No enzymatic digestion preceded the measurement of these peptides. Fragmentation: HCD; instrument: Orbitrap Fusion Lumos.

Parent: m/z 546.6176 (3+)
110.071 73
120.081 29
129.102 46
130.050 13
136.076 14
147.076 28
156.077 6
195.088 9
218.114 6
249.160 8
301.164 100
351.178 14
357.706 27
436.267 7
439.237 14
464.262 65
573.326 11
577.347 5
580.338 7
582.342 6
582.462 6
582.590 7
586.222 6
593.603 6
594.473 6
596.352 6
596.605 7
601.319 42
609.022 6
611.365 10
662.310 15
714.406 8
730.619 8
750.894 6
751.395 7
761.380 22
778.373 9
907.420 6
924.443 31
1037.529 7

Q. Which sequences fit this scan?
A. HGGVIHIYVDKNSAQ
Confidence: very high, 99%
Other candidates: -

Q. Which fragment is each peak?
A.
| m/z | ion |
|---|---|
| 147.08 | y1 |
| 218.11 | y2 |
| 662.31 | y6 |
| 761.38 | y7 |
| 924.44 | y8 |
| 1037.53 | y9 |
| 750.89 | y14++ |
| 195.09 | b2 |
| 351.18 | b4 |
| 464.26 | b5 |
| 601.32 | b6 |
| 301.16 | b6++ |
| 714.41 | b7 |
| 357.71 | b7++ |
| 439.24 | b8++ |
| 130.05 | y1-NH3 |
| 907.42 | y8-NH3 |
| 436.27 | a5 |
| 573.33 | a6 |
| 110.07 | Imm-H |
| 136.08 | Imm-Y |
| 751.40 | y14++ iso1 |